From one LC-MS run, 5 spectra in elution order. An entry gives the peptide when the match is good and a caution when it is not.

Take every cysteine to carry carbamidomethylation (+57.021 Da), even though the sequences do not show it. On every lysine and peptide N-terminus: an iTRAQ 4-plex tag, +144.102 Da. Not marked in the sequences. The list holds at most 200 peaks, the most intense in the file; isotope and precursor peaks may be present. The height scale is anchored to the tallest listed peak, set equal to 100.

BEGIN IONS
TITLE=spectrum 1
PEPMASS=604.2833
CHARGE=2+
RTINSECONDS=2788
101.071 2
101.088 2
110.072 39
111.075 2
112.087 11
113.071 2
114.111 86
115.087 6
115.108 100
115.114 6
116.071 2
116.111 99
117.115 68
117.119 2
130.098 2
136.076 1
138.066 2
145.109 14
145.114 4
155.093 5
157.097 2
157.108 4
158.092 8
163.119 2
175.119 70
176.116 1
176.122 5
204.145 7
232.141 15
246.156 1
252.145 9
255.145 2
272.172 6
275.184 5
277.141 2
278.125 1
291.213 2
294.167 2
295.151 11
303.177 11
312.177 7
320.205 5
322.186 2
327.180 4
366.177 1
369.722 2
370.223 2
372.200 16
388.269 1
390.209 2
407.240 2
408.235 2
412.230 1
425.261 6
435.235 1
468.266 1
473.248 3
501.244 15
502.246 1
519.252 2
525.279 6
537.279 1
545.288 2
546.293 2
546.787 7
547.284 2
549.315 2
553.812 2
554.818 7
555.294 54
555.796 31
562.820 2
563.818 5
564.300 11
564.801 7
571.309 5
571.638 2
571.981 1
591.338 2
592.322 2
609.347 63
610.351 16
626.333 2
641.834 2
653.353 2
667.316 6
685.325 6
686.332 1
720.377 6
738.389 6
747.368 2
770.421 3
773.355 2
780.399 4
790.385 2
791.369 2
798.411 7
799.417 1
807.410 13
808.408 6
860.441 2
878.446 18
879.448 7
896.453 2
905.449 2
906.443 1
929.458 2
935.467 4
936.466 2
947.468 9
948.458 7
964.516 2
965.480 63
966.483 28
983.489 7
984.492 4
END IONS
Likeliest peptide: SAS[+79.9663]EPSLHR 99%
Calculated monoisotopic mass: 1206.5516 Da; Precursor mass error: +0.4 ppm; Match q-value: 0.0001
Fragment ions: imm H at 110.072, imm H isotope at 111.075, imm R-NH3 at 112.087, reporter ion at 114.111, reporter ion at 115.108, reporter ion at 115.114, reporter ion at 116.111, reporter ion at 117.115, reporter ion at 117.119, whole tag at 145.109, y1-H2O at 157.108, y1-NH3 at 158.092, y1 at 175.119, y1 isotope at 176.122, a1 at 204.145, b1 at 232.141, a2 at 275.184, y2-H2O at 294.167, y2-NH3 at 295.151, b2 at 303.177, y2 at 312.177, b3-H3PO4 at 372.200, y3-NH3 at 408.235, y3 at 425.261, int PSLH at 435.235, b4-H3PO4 at 501.244, b4-H3PO4 isotope at 502.246, parent-H3PO4^2 at 555.294, parent-H3PO4^2 isotope at 555.796, y5-H2O at 591.338, y5-NH3 at 592.322, y5 at 609.347, y5 isotope at 610.351, b6-H3PO4 at 685.325, b6-H3PO4 isotope at 686.332, y6-H2O at 720.377, y6 at 738.389, b7-H3PO4 at 798.411, b7-H3PO4 isotope at 799.417, y7-H3PO4 at 807.410, y7-H3PO4 isotope at 808.408, y8-H3PO4 at 878.446, y8-H3PO4 isotope at 879.448, b8-H3PO4 at 935.467, b8-H3PO4 isotope at 936.466

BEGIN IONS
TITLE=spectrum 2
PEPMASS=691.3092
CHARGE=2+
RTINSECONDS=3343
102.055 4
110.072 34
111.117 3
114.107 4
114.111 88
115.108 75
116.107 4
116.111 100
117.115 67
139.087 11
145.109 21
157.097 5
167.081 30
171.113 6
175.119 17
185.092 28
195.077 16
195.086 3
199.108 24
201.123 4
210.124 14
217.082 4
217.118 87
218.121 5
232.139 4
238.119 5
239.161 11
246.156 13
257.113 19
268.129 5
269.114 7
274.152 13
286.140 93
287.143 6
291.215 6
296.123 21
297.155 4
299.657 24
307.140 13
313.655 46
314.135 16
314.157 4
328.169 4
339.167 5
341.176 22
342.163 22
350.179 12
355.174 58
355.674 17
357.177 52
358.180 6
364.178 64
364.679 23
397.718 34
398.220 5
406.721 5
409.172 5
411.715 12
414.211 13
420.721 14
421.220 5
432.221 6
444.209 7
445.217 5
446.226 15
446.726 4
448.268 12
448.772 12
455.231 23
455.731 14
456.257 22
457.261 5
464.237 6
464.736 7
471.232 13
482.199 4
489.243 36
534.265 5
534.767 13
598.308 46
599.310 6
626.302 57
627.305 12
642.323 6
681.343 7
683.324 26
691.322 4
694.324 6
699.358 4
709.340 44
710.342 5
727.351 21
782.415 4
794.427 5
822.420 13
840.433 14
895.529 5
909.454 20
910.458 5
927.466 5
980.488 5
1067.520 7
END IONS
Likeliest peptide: EGTGHTLSAS[+79.9663]PT 99%
Calculated monoisotopic mass: 1380.6044 Da; Precursor mass error: -0.4 ppm; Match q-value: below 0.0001; From protein: Ral guanine nucleotide dissociation stimulator-like 3 (Rgl3, Q3UYI5); Organism: Mus musculus
Fragment ions: y1-H2O at 102.055, imm H at 110.072, reporter ion at 114.107, reporter ion at 114.111, reporter ion at 115.108, reporter ion at 116.107, reporter ion at 116.111, reporter ion at 117.115, whole tag at 145.109, int GH at 195.086, y2-H2O at 199.108, int LS at 201.123, y2 at 217.118, y2 isotope at 218.121, a1 at 246.156, b1 at 274.152, y3-H3PO4 at 286.140, y3-H3PO4 isotope at 287.143, b6-H2O^2 at 355.174, b6-H2O^2 isotope at 355.674, y4-H3PO4 at 357.177, y4-H3PO4 isotope at 358.180, b6^2 at 364.178, b6^2 isotope at 364.679, b7-H2O^2 at 411.715, b3-H2O at 414.211, b7^2 at 420.721, b7^2 isotope at 421.220, b3 at 432.221, y5-H3PO4 at 444.209, y5-H3PO4 isotope at 445.217, b8-H2O^2 at 455.231, b8-H2O^2 isotope at 455.731, b8^2 at 464.237, b8^2 isotope at 464.736, b4-H2O at 471.232, b4 at 489.243, b10-H3PO4^2 at 534.265, a5 at 598.308, a5 isotope at 599.310, b5 at 626.302, b5 isotope at 627.305, parent-H3PO4^2 at 642.323, a6 at 699.358, b6-H2O at 709.340, b6-H2O isotope at 710.342, b6 at 727.351, b7-H2O at 822.420, b7 at 840.433, b8-H2O at 909.454, b8-H2O isotope at 910.458, b8 at 927.466, b9-H2O at 980.488, b10-H3PO4 at 1067.520

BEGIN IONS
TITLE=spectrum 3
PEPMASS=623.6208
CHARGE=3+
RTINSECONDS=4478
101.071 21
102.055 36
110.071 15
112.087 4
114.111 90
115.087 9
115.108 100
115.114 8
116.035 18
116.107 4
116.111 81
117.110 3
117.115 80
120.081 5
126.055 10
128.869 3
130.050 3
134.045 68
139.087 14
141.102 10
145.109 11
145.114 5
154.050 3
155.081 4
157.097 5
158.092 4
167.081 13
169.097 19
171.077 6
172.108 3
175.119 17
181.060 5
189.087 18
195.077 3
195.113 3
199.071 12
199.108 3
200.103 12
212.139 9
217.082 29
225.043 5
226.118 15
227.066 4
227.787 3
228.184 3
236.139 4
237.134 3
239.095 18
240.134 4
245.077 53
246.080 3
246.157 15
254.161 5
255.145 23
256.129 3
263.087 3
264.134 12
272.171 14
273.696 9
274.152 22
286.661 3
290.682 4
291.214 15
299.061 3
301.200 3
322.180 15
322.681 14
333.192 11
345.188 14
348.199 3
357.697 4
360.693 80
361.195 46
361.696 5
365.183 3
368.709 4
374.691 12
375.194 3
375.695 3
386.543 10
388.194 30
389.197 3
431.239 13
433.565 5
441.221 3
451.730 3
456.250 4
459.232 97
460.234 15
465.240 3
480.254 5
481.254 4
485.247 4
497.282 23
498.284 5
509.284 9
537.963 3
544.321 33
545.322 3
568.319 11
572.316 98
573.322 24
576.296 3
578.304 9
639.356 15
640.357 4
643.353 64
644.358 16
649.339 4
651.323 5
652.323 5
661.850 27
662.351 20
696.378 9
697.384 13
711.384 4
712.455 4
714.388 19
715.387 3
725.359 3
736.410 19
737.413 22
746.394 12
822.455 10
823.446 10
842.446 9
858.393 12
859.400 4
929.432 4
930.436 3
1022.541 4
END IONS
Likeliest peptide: EANLAAQAPRSS[+79.9663]VSED 55%; else EANLAAQAPRS[+79.9663]SVSED 40%
From protein: Necdin (Ndn, P25233); Organism: Mus musculus
Fragment ions for the leading candidate: imm Q at 101.071, imm E at 102.055, imm R-NH3 at 112.087, reporter ion at 114.111, reporter ion at 115.108, reporter ion at 115.114, y1-H2O at 116.035, reporter ion at 116.107, reporter ion at 116.111, reporter ion at 117.110, reporter ion at 117.115, y1 at 134.045, whole tag at 145.109, y2-H2O at 245.077, y2-H2O isotope at 246.080, a1 at 246.157, y2 at 263.087, b1 at 274.152, b2 at 345.188, a3 at 431.239, b3-H2O at 441.221, b3 at 459.232, b3 isotope at 460.234, a4 at 544.321, a4 isotope at 545.322, b4 at 572.316, b4 isotope at 573.322, b5 at 643.353, b5 isotope at 644.358, b12-H3PO4^2 at 661.850, b12-H3PO4^2 isotope at 662.351, b6-H2O at 696.378, b13-H3PO4^2 at 711.384, b6 at 714.388, b6 isotope at 715.387, b7 at 842.446, y8-H3PO4 at 858.393, y8-H3PO4 isotope at 859.400, y9-H3PO4 at 929.432, y9-H3PO4 isotope at 930.436

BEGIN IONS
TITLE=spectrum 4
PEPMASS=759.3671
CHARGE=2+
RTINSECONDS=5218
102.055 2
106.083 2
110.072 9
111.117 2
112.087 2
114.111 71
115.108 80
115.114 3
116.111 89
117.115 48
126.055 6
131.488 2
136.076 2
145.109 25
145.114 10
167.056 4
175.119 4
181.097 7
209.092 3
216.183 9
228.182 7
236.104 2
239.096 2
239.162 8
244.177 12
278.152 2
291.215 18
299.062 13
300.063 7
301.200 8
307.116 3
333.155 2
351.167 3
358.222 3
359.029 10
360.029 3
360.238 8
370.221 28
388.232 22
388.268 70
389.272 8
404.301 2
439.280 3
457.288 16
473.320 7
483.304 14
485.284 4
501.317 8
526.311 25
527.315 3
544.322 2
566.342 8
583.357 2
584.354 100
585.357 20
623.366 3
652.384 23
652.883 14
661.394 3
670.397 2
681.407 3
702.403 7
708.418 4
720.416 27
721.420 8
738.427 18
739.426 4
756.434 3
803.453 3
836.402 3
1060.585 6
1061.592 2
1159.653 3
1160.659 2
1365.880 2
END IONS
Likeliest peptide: VGSLT[+79.9663]PPSS[+79.9663]PK 95%
Calculated monoisotopic mass: 1516.7183 Da; Precursor mass error: +0.9 ppm; From protein: AP2-associated protein kinase 1 (Aak1, Q3UHJ0); Organism: Mus musculus
Fragment ions: reporter ion at 114.111, reporter ion at 115.108, reporter ion at 115.114, reporter ion at 116.111, reporter ion at 117.115, whole tag at 145.109, a1 at 216.183, b1 at 244.177, y1 at 291.215, b2 at 301.200, a3 at 360.238, b3-H2O at 370.221, b3 at 388.232, y2 at 388.268, y2 isotope at 389.272, y3-H3PO4 at 457.288, a4 at 473.320, b4-H2O at 483.304, b4 at 501.317, y4-H3PO4 at 544.322, b5-H3PO4 at 584.354, b5-H3PO4 isotope at 585.357, b6-H3PO4 at 681.407, y6-H3PO4 at 738.427, y6-H3PO4 isotope at 739.426, y6 at 836.402

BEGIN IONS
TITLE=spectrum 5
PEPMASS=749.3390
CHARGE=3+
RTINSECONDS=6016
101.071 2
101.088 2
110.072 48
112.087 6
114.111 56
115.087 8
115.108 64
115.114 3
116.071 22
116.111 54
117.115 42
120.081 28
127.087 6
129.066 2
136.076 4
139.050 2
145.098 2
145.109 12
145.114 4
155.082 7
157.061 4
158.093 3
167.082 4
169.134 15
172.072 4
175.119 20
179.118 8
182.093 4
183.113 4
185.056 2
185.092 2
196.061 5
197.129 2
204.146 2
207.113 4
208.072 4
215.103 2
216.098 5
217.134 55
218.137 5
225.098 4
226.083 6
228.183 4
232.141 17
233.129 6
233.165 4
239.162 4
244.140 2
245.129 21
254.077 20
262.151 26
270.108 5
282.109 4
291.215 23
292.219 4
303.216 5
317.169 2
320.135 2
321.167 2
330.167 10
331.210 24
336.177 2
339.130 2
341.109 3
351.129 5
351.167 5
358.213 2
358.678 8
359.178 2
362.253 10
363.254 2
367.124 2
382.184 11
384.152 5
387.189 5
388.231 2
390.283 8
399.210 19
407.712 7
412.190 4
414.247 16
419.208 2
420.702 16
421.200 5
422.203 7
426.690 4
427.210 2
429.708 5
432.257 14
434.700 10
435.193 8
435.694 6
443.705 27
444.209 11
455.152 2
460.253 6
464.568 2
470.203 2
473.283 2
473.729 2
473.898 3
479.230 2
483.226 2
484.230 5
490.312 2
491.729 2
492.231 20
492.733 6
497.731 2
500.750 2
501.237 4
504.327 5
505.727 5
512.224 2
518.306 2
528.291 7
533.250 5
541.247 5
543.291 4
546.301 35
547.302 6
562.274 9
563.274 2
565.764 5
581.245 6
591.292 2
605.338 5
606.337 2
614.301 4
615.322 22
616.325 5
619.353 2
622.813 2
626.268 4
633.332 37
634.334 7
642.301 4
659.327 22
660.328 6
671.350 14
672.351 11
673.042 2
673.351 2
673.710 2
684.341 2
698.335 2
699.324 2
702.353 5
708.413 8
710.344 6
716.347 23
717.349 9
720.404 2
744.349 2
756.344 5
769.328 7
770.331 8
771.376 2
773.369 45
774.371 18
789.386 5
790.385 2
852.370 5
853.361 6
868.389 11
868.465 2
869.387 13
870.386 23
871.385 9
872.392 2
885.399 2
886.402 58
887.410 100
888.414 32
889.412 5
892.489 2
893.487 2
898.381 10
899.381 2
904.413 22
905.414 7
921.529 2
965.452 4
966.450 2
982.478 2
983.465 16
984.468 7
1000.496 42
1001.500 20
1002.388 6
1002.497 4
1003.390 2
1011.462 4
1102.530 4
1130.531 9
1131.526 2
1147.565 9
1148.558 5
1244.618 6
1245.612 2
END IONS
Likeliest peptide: SVTNSSS[+79.9663]DPFLNGGPYHSR 65%; else SVTNSS[+79.9663]SDPFLNGGPYHSR 30%
From protein: WW domain-containing transcription regulator protein 1 (Wwtr1, Q9EPK5); Organism: Mus musculus
Fragment ions for the leading candidate: imm H at 110.072, imm R-NH3 at 112.087, reporter ion at 114.111, reporter ion at 115.108, reporter ion at 115.114, reporter ion at 116.111, reporter ion at 117.115, imm F at 120.081, int GP-CO at 127.087, imm Y at 136.076, whole tag at 145.109, int GP at 155.082, y1-NH3 at 158.093, int NG at 172.072, y1 at 175.119, a1 at 204.146, int TN at 216.098, int PF-CO at 217.134, int PF-CO isotope at 218.137, int HS at 225.098, b1 at 232.141, y2-H2O at 244.140, int PF at 245.129, y2 at 262.151, a2 at 303.216, y5^2 at 330.167, b2 at 331.210, int PFL at 358.213, y6^2 at 358.678, y6^2 isotope at 359.178, y3-NH3 at 382.184, y7^2 at 387.189, y3 at 399.210, b3-H2O at 414.247, b3 at 432.257, y9^2 at 500.750, a4 at 518.306, b4-H2O at 528.291, b4 at 546.301, b4 isotope at 547.302, y4 at 562.274, y4 isotope at 563.274, a5 at 605.338, a5 isotope at 606.337, y11-NH3^2 at 614.301, b5-H2O at 615.322, b5-H2O isotope at 616.325, y11^2 at 622.813, b5 at 633.332, b5 isotope at 634.334, y5-NH3 at 642.301, y5 at 659.327, y5 isotope at 660.328, y6-H2O at 698.335, y6-NH3 at 699.324, b6-H2O at 702.353, y6 at 716.347, y6 isotope at 717.349, y7-NH3 at 756.344, y7 at 773.369, y7 isotope at 774.371, b7-H3PO4 at 789.386, b7-H3PO4 isotope at 790.385, y8-NH3 at 870.386, y8-NH3 isotope at 871.385, y8-NH3 2nd isotope at 872.392, y8 at 887.410, y8 isotope at 888.414, y8 2nd isotope at 889.412, b8-H3PO4 at 904.413, b8-H3PO4 isotope at 905.414, y9-H2O at 982.478, y9-NH3 at 983.465, y9-NH3 isotope at 984.468, y9 at 1000.496, y9 isotope at 1001.500, b8 at 1002.388, y9 2nd isotope at 1002.497, b8 isotope at 1003.390, y10-NH3 at 1130.531, y10-NH3 isotope at 1131.526, y10 at 1147.565, y11 at 1244.618, y11 isotope at 1245.612

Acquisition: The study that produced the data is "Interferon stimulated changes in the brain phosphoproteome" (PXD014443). The sample was sourced from Mus musculus. Sample details: material: primary astrocytes; extract: singly phosphorylated peptides; fraction: 2. Protein digestion was performed with trypsin. Spectra from Q Exactive.